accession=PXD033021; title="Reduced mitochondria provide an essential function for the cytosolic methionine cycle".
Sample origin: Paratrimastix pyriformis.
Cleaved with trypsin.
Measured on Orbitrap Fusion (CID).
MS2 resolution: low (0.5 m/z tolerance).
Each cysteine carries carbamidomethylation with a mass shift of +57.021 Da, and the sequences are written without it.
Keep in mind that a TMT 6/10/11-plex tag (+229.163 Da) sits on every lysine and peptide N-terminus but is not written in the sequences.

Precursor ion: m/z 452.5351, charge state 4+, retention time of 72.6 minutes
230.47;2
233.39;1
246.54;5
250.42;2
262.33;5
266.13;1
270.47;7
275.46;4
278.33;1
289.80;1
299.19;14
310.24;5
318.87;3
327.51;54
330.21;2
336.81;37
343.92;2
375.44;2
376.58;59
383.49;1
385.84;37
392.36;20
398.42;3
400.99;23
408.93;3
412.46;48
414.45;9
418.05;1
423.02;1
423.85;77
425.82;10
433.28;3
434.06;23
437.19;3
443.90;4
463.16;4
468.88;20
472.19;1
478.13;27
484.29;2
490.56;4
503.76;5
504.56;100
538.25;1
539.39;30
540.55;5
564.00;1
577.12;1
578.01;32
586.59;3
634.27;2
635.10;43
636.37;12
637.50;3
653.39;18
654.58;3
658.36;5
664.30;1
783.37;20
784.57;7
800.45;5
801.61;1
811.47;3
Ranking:
1. KVHAIFNYK: 0.98
PTMs: only the fixed ones | Chemical formula: C78[13C]12H142N17[15N]3O18 | Monoisotopic mass: 1806.1125 Da | Error: -0.6 ppm | Share of listed intensity explained: 78% | Backbone bonds with an ion: 6 of 8 | Taxon: Paratrimastix pyriformis | Residues whose order the peaks leave open: K1-H3
Annotated peaks: 376.58 (y1), 539.39 (y2), 653.39 (y3), 327.51 (y3^2), 800.45 (y4), 400.99 (y4^2), 412.46 (b3^2), 299.19 (b4^3), 504.56 (b5^2), 336.81 (b5^3), 578.01 (b6^2), 385.84 (b6^3), 635.10 (b7^2), 423.85 (b7^3), 478.13 (b8^3), 636.37 (y3-17), 783.37 (y4-17), 540.55 (y2 isotope), 637.50 (y3-17 isotope), 654.58 (y3 isotope), 801.61 (y4 isotope)